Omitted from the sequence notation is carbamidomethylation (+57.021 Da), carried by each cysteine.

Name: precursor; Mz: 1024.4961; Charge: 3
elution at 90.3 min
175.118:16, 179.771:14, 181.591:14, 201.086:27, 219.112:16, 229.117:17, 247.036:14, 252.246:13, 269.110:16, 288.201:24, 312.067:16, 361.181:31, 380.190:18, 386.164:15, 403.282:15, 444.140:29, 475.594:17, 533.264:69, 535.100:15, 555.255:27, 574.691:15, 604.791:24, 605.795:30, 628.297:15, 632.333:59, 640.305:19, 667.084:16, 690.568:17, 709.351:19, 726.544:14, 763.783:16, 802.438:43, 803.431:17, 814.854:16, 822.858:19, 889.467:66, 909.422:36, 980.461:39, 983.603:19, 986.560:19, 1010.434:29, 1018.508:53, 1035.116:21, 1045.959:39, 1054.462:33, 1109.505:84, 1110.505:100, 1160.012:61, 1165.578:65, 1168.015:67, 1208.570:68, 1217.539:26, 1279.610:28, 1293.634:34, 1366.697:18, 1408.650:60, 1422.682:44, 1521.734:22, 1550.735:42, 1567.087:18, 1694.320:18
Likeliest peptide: HEIISEAEAEVAEIQEQFQ[Deamidated]SGLVTAGER
Conf.: very strong, 99%
Competing matches: nothing close
Chemical formula: C131H207N35O50 | Theoretical neutral mass: 3070.4731 Da | Precursor mass error: -2.2 ppm | Intensity explained: 61% | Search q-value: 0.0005 | Order not fixed by the main ion series: H1-I3, I4-E6, A7-E8, G21-L22, T24-A25, G26-E27
Peak annotations: 175.12 = y1, 181.59 = b3-H2O(2+), 201.09 = int(EA), 229.12 = int(EV), 361.18 = y3, 380.19 = b3, 386.16 = int(QEQ), 533.26 = y5, 555.26 = b10(2+), 604.79 = b11(2+), 632.33 = y6, 640.31 = b12(2+), 709.35 = b6, 802.44 = y8, 889.47 = y9, 909.42 = b8, 980.46 = b9, 1018.51 = y10, 1109.51 = b10, 1110.51 = b10 isotope, 1165.58 = y11, 1208.57 = b11, 1279.61 = b12, 1293.63 = y12, 1408.65 = b13, 1422.68 = y13, 1521.73 = b14, 1550.74 = y14

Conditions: Digestion was done with trypsin. Run on Orbitrap Fusion Lumos, fragmented with HCD.